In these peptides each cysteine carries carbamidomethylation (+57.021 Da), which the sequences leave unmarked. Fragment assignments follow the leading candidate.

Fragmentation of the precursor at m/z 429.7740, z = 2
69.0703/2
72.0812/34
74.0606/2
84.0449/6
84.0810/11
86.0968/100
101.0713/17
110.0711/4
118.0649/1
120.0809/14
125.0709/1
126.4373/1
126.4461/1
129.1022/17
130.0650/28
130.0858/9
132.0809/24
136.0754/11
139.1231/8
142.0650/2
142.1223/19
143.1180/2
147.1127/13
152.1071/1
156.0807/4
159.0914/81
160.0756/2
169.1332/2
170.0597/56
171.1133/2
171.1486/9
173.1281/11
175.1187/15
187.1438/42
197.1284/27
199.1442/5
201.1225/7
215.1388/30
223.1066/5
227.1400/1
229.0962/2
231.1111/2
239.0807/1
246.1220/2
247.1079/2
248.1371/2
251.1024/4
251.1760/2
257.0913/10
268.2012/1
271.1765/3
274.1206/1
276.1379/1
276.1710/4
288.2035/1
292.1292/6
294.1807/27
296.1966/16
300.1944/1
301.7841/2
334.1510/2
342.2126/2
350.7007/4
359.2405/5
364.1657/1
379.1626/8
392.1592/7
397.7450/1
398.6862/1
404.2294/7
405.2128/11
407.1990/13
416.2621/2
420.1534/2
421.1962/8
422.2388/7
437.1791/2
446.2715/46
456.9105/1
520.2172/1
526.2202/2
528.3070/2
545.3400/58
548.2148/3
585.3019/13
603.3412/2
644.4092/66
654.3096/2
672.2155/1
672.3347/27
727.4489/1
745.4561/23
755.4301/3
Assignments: 175.12: y1; 288.20: y2; 359.24: y3; 446.27: y4; 545.34: y5; 644.41: y6; 745.46: y7; 215.14: b2; 271.18: y2-NH3; 342.21: y3-NH3; 727.45: y7-H2O; 197.13: b2-H2O; 296.20: b3-H2O; 187.14: a2; 171.15: internal VV-CO; 173.13: internal TV-CO; 199.14: internal VV; 201.12: internal TV; 72.08: Imm-V; 74.06: Imm-T; 86.10: Imm-L/I
Best hit: ITVVSALR - confident, 99%
Chemical formula: C38H71N11O11
Share of listed intensity explained: 48%
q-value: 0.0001

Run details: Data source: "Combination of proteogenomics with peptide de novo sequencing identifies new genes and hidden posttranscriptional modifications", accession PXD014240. The sample was obtained from Sordaria macrospora. Recorded for this sample: strain: R19027 (wild type); genotype: wild type; genome: PRJNA391581; material: mycelium; time: 7 days; medium: BMM liquid medium; method: trypsin digestion, pH 8. Proteolysis was carried out with trypsin.